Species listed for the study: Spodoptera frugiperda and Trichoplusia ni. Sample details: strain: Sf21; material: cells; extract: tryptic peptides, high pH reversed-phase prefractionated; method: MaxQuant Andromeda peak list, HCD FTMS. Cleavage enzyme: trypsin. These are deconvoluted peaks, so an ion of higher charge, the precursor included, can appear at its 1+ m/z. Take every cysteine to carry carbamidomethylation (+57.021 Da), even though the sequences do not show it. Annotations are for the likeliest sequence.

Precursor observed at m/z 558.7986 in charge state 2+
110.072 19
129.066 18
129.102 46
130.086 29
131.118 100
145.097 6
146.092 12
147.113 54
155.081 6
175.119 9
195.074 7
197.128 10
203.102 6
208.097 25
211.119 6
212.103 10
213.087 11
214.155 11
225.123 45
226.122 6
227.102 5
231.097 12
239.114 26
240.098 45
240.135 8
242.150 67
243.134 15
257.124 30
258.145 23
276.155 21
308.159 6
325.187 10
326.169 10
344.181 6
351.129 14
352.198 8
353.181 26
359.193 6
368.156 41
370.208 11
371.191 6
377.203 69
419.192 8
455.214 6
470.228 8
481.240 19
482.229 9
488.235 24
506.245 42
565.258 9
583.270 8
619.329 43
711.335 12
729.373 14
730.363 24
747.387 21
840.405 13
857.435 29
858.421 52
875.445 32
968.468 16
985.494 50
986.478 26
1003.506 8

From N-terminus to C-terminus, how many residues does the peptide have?
It contains 9 residues.

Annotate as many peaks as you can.
147.113	y1
276.155	y2
377.203	y3
506.245	y4
619.329	y5
747.387	y6
875.445	y7
1003.506	y8
242.150	b2
370.208	b3
129.102	y1-H2O
130.086	y1-NH3
258.145	y2-H2O
359.193	y3-H2O
488.235	y4-H2O
729.373	y6-H2O
730.363	y6-NH3
857.435	y7-H2O
858.421	y7-NH3
985.494	y8-H2O
986.478	y8-NH3
225.123	b2-NH3
352.198	b3-H2O
353.181	b3-NH3
481.240	b4-NH3
214.155	a2
203.102	int ET-CO
213.087	int ET-H2O
231.097	int ET
243.134	int LE
257.124	int QQ
326.169	int LET-H2O
344.181	int LET
371.191	int QLE

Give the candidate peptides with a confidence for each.
IQQQLETEK (0.99)